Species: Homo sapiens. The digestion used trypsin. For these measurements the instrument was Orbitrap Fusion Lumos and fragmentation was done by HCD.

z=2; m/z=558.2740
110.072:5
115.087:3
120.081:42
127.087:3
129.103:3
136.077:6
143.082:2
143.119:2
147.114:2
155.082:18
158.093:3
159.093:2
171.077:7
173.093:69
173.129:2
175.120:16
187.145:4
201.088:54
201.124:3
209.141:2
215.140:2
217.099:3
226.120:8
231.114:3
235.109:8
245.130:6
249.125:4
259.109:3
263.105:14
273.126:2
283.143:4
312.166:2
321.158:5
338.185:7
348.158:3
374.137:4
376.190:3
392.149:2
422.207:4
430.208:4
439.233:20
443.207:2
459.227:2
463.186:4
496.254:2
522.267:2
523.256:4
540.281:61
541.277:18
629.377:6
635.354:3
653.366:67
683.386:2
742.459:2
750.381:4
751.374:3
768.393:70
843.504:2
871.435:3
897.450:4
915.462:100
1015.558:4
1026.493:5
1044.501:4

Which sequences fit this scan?
AEFN[+0.9840]LTTYR
Chance of being right: 0.99

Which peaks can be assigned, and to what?
y7 = 915.462; y6 = 768.393; a2 = 173.093; y5 = 653.366; y4 = 540.281; b2 = 201.088; imm F = 120.081; y3 = 439.233; y1 = 175.120; internal FN[+0.9840] = 263.105; internal FN[+0.9840]-CO = 235.109; y2 = 338.185; imm Y = 136.077; y8-H2O = 1026.493; y2-NH3 = 321.158; b4 = 463.186; y8 = 1044.501; y7-H2O = 897.450; y6-H2O = 750.381; y3-NH3 = 422.207; internal EFN[+0.9840]-H2O = 374.137; y4-NH3 = 523.256; internal LT-CO = 187.145; b3 = 348.158; y6-NH3²⁺ = 376.190; y5-H2O = 635.354; y6-NH3 = 751.374; y1-NH3 = 158.093; internal LT = 215.140; y4-H2O = 522.267; internal EFN[+0.9840] = 392.149

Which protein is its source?
Collagen alpha-6(VI) chain (COL6A6, A6NMZ7), residues 2031 to 2039.

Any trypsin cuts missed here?
None.

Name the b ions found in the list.
b2, b3 and b4.

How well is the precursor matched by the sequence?
A theoretical m/z of 558.2720 puts the error at +3.5 ppm.